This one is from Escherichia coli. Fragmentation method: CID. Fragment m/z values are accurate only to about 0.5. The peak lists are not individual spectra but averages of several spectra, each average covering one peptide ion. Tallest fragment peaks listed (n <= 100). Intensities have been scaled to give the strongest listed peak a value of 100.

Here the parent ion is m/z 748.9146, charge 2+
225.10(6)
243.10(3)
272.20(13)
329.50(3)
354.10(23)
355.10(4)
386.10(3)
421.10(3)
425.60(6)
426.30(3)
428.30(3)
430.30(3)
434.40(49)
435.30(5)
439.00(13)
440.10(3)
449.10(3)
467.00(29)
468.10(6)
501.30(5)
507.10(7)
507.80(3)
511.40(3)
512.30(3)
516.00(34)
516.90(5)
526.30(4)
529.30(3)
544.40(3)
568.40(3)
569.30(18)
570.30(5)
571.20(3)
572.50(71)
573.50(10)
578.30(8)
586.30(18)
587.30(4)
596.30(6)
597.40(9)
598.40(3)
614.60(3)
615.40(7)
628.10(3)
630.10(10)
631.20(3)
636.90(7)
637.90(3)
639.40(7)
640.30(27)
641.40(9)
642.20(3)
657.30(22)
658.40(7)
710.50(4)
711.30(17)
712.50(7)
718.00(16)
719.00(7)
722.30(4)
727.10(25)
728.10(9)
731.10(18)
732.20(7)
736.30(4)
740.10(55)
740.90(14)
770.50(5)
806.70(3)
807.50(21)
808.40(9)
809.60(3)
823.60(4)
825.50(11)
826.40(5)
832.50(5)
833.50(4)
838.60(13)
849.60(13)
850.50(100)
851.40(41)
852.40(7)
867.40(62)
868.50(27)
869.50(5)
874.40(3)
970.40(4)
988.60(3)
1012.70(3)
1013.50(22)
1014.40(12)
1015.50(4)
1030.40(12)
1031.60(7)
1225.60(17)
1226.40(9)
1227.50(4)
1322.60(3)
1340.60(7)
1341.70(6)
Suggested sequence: Q(-17.03)IEIYPIAGTRPR
Probability: 99%
Modifications: cyclisation to pyroglutamate on Q1 | Elemental formula: C68H109N19O19 | Share of listed intensity explained: 49% | Protein match: Anthranilate synthase component 1 (trpE, P00895) | Protein positions: 320-332 | Order taken from the database: Q1-I2
Identified fragments:
225.10  b2
272.20  y2
354.10  b3
355.10  b3 13C
428.30  y3
434.40  y8^2
449.10  b4-H2O
512.30  y4-NH3
516.00  y9^2
529.30  y4
569.30  y5-NH3
570.30  y5-NH3 13C
572.50  y10^2
586.30  y5
587.30  y5 13C
630.10  b5
631.20  b5 13C
639.40  y6-H2O
640.30  y6-NH3
641.40  y6-NH3 13C
657.30  y6
658.40  y6 13C
740.10  precursor-H2O^2
770.50  y7
867.40  y8
868.50  y8 13C
1013.50  y9-NH3
1014.40  y9-NH3 13C
1030.40  y9
1031.60  y9 13C
1225.60  b11
1226.40  b11 13C
1322.60  b12